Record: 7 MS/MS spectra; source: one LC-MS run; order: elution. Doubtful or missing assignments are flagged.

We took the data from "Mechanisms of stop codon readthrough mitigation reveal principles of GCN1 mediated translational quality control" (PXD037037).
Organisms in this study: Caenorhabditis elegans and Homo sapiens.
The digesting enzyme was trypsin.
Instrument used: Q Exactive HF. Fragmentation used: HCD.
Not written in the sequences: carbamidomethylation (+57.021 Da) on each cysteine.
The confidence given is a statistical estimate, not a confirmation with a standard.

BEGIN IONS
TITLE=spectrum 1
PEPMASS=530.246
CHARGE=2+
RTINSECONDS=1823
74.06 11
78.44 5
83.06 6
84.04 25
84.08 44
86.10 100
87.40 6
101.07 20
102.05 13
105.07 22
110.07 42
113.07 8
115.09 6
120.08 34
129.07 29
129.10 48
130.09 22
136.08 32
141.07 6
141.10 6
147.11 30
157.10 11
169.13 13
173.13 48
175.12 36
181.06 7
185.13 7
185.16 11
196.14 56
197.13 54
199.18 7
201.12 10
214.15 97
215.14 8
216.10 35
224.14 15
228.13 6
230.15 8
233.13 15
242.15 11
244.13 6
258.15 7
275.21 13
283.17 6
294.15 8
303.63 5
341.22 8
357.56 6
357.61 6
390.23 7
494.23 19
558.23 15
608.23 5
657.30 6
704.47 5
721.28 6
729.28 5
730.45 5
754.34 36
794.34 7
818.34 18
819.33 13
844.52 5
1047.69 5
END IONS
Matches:
1. QIPYTM[Dioxidation]M[Oxidation]K (prob. 75%)
Explained peaks: imm T (74.06), imm Q-NH3 (84.04), imm K-NH3 (84.08), imm L/I (86.10), a1 (101.07), y1-H2O (129.10), y1-NH3 (130.09), imm Y (136.08), y1 (147.11), a2 (214.15), b2-H2O (224.14), y2-CH4SO (230.15), b2 (242.15), y2 (294.15), y4-CH4SO (494.23), y4 (558.23), y6-CH4SO (754.34), y6 (818.34)

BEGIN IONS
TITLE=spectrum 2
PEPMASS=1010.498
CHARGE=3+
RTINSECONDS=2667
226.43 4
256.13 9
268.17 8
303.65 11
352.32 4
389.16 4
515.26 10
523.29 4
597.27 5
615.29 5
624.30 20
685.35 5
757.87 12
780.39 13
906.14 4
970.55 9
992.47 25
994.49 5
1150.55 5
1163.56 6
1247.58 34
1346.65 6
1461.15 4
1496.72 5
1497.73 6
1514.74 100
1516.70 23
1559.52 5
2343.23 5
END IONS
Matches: no reliable match

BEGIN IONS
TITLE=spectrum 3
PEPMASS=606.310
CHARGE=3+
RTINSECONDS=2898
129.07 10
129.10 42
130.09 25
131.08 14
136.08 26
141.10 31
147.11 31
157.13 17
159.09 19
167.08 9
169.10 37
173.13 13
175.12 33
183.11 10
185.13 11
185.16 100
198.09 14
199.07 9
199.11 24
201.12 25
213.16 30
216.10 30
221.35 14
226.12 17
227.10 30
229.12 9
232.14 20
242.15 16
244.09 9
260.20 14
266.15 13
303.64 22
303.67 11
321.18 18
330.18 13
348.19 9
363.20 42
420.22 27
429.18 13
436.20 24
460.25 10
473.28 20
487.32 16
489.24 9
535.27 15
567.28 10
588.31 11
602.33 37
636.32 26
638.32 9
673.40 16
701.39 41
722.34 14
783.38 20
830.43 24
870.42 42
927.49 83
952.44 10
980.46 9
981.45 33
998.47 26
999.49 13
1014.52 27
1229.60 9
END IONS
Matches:
1. PAPPPQSQSPEVEQLGR (prob. 99%)
Theoretical neutral mass: 1815.9115 Da
Matched intensity: 33%
Cleavages seen: 13 of 16
Explained peaks: a2 (141.10), b2 (169.10), y1 (175.12), y2 (232.14), b3 (266.15), b4 (363.20), PPPQ internal (420.22), b5 (460.25), y4 (473.28), b6 (588.31), y5 (602.33), y6 (701.39), y7 (830.43), y8 (927.49), y9 (1014.52), y11 (1229.60)

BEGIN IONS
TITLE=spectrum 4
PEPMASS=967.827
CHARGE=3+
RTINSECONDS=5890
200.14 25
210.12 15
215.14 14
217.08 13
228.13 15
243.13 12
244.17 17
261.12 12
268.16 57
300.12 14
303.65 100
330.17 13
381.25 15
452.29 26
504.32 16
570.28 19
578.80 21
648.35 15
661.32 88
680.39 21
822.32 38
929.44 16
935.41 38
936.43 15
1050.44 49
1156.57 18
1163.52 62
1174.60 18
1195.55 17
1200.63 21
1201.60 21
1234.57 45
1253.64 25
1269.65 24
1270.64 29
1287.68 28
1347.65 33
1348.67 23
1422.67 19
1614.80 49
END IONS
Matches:
1. QVASHVGLHSASIPGILALDLCPSDTN[Deamidated]K (prob. 80%)
Explained peaks: a2 (200.14), b2-H2O (210.12), DT internal (217.08), b2 (228.13), IPG internal (268.16), PSD internal (300.12), IPGI internal (381.25), b12-H2O^2+ (578.80), y7 (822.32), y8 (935.41), y9 (1050.44), b12-H2O (1156.57), y10 (1163.52), b12 (1174.60), y11 (1234.57), b13-H2O (1269.65), b13-NH3 (1270.64), b13 (1287.68), y12 (1347.65), y15 (1614.80)

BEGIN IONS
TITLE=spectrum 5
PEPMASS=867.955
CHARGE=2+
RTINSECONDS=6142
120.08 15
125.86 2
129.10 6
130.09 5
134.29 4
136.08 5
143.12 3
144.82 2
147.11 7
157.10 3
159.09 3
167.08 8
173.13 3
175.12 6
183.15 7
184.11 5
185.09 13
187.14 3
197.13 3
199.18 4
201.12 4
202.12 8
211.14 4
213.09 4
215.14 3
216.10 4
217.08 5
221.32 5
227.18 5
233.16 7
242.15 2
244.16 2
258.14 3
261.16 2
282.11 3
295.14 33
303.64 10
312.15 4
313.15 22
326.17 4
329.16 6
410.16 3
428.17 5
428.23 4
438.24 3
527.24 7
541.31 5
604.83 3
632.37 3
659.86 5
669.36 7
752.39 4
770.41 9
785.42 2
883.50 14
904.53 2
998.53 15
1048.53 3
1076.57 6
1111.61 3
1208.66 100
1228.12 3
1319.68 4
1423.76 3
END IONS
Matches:
1. VDPSQPIDLTQLVN[Ammonia-loss]GR (prob. 75%)
Explained peaks: PS-CO internal (157.10), PS-H2O internal (167.08), y1 (175.12), PI-CO internal (183.15), PS internal (185.09), LT-CO internal (187.14), LT-H2O internal (197.13), PI internal (211.14), DP internal (213.09), LT internal (215.14), SQ internal (216.10), QL internal (242.15), PSQ-H2O internal (295.14), b3 (312.15), PSQ internal (313.15), PID internal (326.17), y3 (329.16), y4 (428.23), QLVN[Ammonia-loss] internal (438.24), b5 (527.24), y5 (541.31), y11^2+ (604.83), y12-H2O^2+ (659.86), y6 (669.36), y14-NH3^2+ (752.39), y7 (770.41), y8 (883.50), y9 (998.53), b10-H2O (1048.53), y10 (1111.61), y11 (1208.66), y12-NH3 (1319.68), y13 (1423.76)

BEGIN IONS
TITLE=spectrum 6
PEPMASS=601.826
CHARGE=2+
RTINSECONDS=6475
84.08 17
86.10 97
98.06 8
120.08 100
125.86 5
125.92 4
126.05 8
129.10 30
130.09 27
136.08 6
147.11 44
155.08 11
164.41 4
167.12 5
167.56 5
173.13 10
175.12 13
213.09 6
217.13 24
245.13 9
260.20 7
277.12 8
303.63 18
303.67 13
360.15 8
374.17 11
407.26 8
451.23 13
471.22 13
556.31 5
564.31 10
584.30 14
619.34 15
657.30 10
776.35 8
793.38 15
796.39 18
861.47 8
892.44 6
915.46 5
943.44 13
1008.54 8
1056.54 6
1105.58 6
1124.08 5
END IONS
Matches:
1. PPFELPDFIK (prob. 99%)
Theoretical neutral mass: 1201.6383 Da
Matched intensity: 75%
Cleavages seen: 8 of 9
Explained peaks: imm K-NH3 (84.08), imm L/I (86.10), imm F (120.08), y1-H2O (129.10), y1-NH3 (130.09), y1 (147.11), a2 (167.12), PD internal (213.09), PF-CO internal (217.13), PF internal (245.13), y2 (260.20), FE internal (277.12), PDF internal (360.15), PFE internal (374.17), y3 (407.26), b4 (471.22), a5 (556.31), b5 (584.30), y5 (619.34), b7 (796.39), y7 (861.47), a8 (915.46), b8 (943.44), y8 (1008.54), b9 (1056.54), y9 (1105.58)

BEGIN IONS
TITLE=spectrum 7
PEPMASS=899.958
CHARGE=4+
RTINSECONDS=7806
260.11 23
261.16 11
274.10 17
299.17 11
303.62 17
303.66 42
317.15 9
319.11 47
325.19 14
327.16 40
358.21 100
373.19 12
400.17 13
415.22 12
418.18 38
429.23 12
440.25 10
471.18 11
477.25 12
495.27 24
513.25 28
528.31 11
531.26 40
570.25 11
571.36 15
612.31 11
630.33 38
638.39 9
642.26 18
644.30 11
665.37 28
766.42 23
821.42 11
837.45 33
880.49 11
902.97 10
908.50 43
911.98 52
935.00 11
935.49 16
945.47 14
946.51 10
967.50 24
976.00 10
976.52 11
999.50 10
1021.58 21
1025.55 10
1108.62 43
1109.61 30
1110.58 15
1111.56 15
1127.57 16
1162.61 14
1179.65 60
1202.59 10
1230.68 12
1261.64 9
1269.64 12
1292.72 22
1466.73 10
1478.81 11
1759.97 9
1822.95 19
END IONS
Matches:
1. SACVLVSDILGSATGDVQPTM[Oxidation]NAIASLAATGLHPGGK at M+1 (prob. 98%)
Theoretical neutral mass: 3594.8022 Da
Matched intensity: 73%
Cleavages seen: 22 of 36
Explained peaks: CV internal (260.11), y3 (261.16), TGD internal (274.10), NAI internal (299.17), b3 (319.11), VQP internal (325.19), QPT internal (327.16), y4 (358.21), CVL internal (373.19), b4-H2O (400.17), LVSD internal (415.22), b4 (418.18), SDIL internal (429.23), y5 (495.27), b5-H2O (513.25), b5 (531.26), b6-H2O (612.31), b6 (630.33), PTM[Oxidation]NAI internal (644.30), y7 (665.37), y8 (766.42), y9 (837.45), y19-H2O^2+ (902.97), y10 (908.50), y19^2+ (911.98), b9 (945.47), y20-NH3^2+ (967.50), y20^2+ (976.00), y11 (1021.58), y21^2+ (1025.55), y12 (1108.62), y23^2+ (1111.56), y13-NH3 (1162.61), y13 (1179.65), b12 (1202.59), y27^2+ (1269.64), y14 (1292.72), y19 (1822.95)